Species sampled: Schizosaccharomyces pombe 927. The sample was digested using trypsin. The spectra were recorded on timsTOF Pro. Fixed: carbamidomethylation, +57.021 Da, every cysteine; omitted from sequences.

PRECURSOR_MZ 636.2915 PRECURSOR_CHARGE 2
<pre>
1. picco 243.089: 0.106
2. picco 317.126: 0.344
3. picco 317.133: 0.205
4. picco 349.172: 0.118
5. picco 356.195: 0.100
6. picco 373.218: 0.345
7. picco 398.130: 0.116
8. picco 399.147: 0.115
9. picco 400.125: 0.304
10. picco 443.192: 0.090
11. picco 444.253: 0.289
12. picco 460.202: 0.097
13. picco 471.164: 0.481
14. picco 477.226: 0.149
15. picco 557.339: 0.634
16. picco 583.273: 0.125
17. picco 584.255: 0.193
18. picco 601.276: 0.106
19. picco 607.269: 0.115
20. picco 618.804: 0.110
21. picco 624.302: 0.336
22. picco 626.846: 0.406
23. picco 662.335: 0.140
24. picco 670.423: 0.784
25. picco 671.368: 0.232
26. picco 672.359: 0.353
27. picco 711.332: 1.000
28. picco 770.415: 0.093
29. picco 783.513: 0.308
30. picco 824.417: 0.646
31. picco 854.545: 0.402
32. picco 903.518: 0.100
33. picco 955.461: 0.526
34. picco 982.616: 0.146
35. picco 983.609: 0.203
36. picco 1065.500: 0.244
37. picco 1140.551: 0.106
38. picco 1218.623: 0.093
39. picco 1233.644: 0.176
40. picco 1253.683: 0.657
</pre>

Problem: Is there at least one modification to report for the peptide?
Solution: None.

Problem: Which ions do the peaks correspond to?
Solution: 349.172 is y_3 +DSK, 477.226 is y_4 +Q, 624.302 is y_5 +F, 711.332 is y_6 +S, 824.417 is y_7 +L, 955.461 is y_8 +M, 1140.551 is y_10 +GQ, 317.126 is b_3 +MGQ, 460.202 is y_4-17, 607.269 is y_5-17, 1065.500 is y_9-18

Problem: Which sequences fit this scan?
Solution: MGQMLSFQDSK
How sure: near certain, 99%
Apparently also in the isolation window: QCQALILAPTR/2 at m/z 635.85, with 373.218 is y_3, 557.339 is y_5, 601.276 is b_5, 670.423 is y_6, 783.513 is y_7, 854.545 is y_8